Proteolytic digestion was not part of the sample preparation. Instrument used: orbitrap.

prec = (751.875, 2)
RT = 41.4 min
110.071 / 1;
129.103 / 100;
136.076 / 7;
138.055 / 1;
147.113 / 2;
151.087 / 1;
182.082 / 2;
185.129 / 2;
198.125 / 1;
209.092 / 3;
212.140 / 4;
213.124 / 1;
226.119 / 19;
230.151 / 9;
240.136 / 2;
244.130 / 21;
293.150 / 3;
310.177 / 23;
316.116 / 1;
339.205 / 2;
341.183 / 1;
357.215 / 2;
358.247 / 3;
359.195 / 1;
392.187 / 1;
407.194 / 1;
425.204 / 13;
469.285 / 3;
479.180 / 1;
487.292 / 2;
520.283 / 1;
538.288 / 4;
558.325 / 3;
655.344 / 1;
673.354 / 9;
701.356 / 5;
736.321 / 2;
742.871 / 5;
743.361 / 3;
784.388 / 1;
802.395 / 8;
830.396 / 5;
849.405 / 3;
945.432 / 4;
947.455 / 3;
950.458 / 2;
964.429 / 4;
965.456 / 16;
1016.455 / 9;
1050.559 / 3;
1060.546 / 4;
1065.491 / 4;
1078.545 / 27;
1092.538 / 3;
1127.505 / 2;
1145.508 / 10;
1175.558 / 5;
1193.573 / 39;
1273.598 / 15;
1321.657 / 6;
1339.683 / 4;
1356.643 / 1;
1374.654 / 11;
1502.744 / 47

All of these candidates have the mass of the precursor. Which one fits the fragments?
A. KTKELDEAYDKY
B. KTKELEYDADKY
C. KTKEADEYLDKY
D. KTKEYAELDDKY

Choice C, KTKEADEYLDKY. Count of matched b and y ions: 13 for A, 13 for B, 21 for C and 13 for D.

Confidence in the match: 99%
Fragment annotation:
ion	m/z
imm. Y	136.076
y1	182.082
b2-H2O	212.140
b2-NH3	213.124
b2	230.151
DK internal	244.130
y2-NH3	293.150
y2	310.177
EAD internal	316.116
TKE-H2O internal	341.183
LDK internal	357.215
b3	358.247
TKE internal	359.195
y3-H2O	407.194
y3	425.204
b4-H2O	469.285
ADEY internal	479.180
b4	487.292
y4-H2O	520.283
y4	538.288
b5	558.325
b6-H2O	655.344
b6	673.354
y5	701.356
parent-H2O 2+	742.871
parent-NH3 2+	743.361
b7-H2O	784.388
b7	802.395
y6	830.396
y7	945.432
b8-H2O	947.455
b8	965.456
y8	1016.455
b9-H2O	1060.546
b9	1078.545
y9-H2O	1127.505
y9	1145.508
b10-H2O	1175.558
b10	1193.573
y10	1273.598
b11	1321.657
y11-H2O	1356.643
y11	1374.654
parent	1502.744